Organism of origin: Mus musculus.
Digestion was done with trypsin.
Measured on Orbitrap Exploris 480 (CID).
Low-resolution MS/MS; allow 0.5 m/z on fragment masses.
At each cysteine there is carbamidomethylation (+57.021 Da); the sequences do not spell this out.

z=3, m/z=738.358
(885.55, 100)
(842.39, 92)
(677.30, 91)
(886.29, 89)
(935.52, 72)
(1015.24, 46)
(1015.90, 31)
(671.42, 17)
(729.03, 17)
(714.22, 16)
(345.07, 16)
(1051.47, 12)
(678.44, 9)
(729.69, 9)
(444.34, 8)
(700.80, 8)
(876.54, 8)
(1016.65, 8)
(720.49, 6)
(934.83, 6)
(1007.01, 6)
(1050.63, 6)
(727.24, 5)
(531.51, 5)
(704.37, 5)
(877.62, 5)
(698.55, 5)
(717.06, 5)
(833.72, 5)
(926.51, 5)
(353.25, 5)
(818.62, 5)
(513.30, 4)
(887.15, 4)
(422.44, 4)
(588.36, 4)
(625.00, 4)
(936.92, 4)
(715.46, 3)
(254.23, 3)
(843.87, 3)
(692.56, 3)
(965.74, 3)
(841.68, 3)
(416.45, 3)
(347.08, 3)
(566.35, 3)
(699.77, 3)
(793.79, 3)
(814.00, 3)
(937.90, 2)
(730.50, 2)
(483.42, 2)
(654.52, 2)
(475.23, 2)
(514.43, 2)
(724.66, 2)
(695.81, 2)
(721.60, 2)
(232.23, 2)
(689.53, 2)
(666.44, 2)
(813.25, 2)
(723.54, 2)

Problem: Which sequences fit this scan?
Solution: IACVSPSDRDFM(ox)ETLNTLK 0.99

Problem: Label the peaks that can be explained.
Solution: y4+ at 475.23, y5+ at 588.36, y6+ at 689.53, y7+ at 818.62, y11++ at 692.56, y14++ at 842.39, y15++ at 885.55, y17++ at 1015.24, y17+++ at 677.30, y18++ at 1050.63, y18+++ at 700.80, b3+ at 345.07, b4+ at 444.34, b11++ at 625.00, b5-H2O+ at 513.30, y6-H2O+ or y17-H2O+++ at 671.42

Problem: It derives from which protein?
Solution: Kinesin-like protein KIF21A (Kif21a, Q9QXL2), residues 345 to 363; the same sequence is also encoded elsewhere (other genes: 1).

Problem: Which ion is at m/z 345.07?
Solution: That peak, m/z 345.07, is b3+: the first 3 residues (IAC), charge 1+.

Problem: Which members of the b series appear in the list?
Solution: b3, b4 and b11.

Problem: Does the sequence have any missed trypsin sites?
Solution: The enzyme failed to cut after R9, giving a count of 1.